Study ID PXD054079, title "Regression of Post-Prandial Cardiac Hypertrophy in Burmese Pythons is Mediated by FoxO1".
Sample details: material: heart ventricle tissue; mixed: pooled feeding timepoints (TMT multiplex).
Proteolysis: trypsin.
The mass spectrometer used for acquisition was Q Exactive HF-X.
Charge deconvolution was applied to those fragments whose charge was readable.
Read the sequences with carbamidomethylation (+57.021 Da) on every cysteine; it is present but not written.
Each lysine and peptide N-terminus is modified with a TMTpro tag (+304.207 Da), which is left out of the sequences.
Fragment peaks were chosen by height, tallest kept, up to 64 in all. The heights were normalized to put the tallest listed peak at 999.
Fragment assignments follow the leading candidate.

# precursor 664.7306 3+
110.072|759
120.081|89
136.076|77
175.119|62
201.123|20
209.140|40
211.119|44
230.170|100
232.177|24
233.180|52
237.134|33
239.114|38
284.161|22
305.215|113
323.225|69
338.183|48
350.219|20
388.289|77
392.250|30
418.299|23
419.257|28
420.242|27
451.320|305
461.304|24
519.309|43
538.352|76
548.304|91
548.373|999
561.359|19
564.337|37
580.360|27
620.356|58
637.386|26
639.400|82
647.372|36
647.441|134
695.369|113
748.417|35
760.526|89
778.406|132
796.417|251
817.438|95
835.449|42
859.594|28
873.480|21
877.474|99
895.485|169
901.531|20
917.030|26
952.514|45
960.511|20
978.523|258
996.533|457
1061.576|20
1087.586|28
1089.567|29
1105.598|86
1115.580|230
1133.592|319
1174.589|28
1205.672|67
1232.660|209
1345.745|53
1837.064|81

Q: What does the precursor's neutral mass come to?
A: Computed: 1991.170 Da. Method: (m/z − 1.00728) × 3.

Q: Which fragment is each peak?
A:
immonium H 110.072
immonium F 120.081
int(TV) 201.123
int(HV-CO) 209.140
int(TH-CO) 211.119
int(HV) 237.134
int(TH) 239.114
whole tag 305.215
int(VTH) 338.183
int(HVI) 350.219
b1 419.257
y1 451.320
b2 548.304
y2 548.373
y3 647.441
b3 695.369
y4 760.526
b4-H2O 778.406
b4 796.417
y5 859.594
b5-H2O 877.474
b5 895.485
b6-H2O 978.523
b6 996.533
a7 1105.598
b7-H2O 1115.580
b7 1133.592
b8 1232.660
b9 1345.745

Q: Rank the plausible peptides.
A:
* NEFTVTHVIVPK: 99%